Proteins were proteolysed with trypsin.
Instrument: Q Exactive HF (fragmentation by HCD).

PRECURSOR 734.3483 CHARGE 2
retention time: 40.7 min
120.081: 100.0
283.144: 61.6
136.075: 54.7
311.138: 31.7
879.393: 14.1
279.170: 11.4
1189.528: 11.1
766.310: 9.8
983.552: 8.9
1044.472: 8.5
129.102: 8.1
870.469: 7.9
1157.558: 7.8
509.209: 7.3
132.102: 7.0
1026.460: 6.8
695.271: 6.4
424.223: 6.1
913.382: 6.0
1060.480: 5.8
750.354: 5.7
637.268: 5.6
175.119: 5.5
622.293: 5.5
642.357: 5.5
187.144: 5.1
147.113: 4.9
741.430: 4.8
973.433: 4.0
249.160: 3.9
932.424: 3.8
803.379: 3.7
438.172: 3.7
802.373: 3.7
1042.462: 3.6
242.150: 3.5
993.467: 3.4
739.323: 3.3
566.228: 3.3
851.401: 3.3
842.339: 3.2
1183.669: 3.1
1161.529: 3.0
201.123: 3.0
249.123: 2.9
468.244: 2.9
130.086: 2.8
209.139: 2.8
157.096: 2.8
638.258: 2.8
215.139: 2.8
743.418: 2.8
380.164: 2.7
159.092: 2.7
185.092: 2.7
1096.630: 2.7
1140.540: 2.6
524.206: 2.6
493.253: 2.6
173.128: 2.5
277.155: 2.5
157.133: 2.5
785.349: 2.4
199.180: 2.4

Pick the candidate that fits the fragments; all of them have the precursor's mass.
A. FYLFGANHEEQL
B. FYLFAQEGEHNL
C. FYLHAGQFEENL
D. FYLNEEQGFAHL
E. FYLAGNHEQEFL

FYLAGNHEQEFL, listed as E.

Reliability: near certain
Identified fragments: 120.081 is immonium F | 283.144 is a2 | 136.075 is immonium Y | 311.138 is b2 | 279.170 is y2 | 1189.528 is b10 | 1044.472 is y9 | 1157.558 is y10 | 509.209 is int NHEQ | 132.102 is y1 | 1026.460 is y9-H2O | 424.223 is b3 | 1060.480 is b9 | 973.433 is y8 | 249.160 is int YL-CO | 932.424 is b8 | 803.379 is b7 | 438.172 is int GNHE | 802.373 is y6 | 242.150 is int LAG | 1161.529 is a10 | 380.164 is int AGNH | 1140.540 is y10-NH3 | 524.206 is int HEQE | 277.155 is int YL | 785.349 is y6-NH3